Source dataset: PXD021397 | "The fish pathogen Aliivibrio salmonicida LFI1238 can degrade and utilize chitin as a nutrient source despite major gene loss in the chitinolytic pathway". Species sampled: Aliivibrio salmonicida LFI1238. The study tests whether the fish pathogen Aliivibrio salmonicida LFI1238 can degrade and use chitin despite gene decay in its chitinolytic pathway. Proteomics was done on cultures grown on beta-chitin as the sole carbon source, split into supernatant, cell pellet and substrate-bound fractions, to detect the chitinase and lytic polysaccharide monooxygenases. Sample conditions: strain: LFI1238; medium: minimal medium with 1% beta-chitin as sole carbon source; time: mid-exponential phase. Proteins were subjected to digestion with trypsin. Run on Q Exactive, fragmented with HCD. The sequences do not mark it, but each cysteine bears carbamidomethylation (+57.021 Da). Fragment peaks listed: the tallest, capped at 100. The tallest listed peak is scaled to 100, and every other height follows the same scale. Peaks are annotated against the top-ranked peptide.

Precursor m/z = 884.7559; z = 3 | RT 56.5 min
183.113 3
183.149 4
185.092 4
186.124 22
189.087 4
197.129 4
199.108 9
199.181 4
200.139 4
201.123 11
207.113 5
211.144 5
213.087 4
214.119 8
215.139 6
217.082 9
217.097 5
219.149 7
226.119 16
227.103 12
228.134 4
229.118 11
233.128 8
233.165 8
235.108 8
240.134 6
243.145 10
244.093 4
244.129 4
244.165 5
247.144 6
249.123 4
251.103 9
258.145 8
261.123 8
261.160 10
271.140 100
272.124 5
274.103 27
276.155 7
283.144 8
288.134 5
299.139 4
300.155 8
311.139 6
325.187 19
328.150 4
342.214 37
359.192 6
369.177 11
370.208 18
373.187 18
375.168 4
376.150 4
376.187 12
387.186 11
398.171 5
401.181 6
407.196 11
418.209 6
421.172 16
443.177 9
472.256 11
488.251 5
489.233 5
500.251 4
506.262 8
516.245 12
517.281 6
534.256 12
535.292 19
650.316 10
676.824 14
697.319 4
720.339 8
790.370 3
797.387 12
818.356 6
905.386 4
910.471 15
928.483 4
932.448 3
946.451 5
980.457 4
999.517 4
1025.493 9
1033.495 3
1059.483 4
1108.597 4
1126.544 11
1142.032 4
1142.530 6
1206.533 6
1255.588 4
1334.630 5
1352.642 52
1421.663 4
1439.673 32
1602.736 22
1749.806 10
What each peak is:
int(SP)	185.092
int(NV-CO)	186.124
int(TD-CO)	189.087
int(PE-CO)	199.108
int(DL-CO)	201.123
int(FS-CO)	207.113
int(NV)	214.119
int(TD)	217.082
int(FS-H2O)	217.097
int(VF-CO)	219.149
int(PE)	227.103
int(DL)	229.118
int(LF-CO)	233.165
int(FS)	235.108
a3	243.145
int(DK)	244.129
int(VF)	247.144
int(YS)	251.103
y2-H2O	258.145
int(LF)	261.160
b3	271.140
int(SAD)	274.103
y2	276.155
int(FY-CO)	283.144
int(ADL)	300.155
int(FY)	311.139
int(PET)	328.150
a4	342.214
b4	370.208
int(DKM)	375.168
int(DLF)	376.187
int(SADL)	387.186
int(FYS)	398.171
y3	407.196
int(GNVF)	418.209
int(FSAD)	421.172
int(PETD)	443.177
b5-NH3	500.251
b5	517.281
y4	535.292
y5	650.316
y11 2+	676.824
y12 2+	720.339
b8	790.370
y6	797.387
y7	910.471
y16-H2O 2+	980.457
y8	1025.493
b10-NH3	1033.495
y18-H2O 2+	1059.483
y9	1126.544
y19 2+	1142.032
y19 2+ isotope	1142.530
y10	1255.588
y11-H2O	1334.630
y11	1352.642
y12-H2O	1421.663
y12	1439.673
y13	1602.736
y14	1749.806
Call: VGNVFSADLFYSPETDLFDKMEK (99%)
Modifications: none | Calculated mass: 2651.2465 Da | Share of listed intensity explained: 73% | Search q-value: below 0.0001 | Protein: Purine nucleoside phosphorylase DeoD-type (deoD, B6ER81) | Residues: 151-173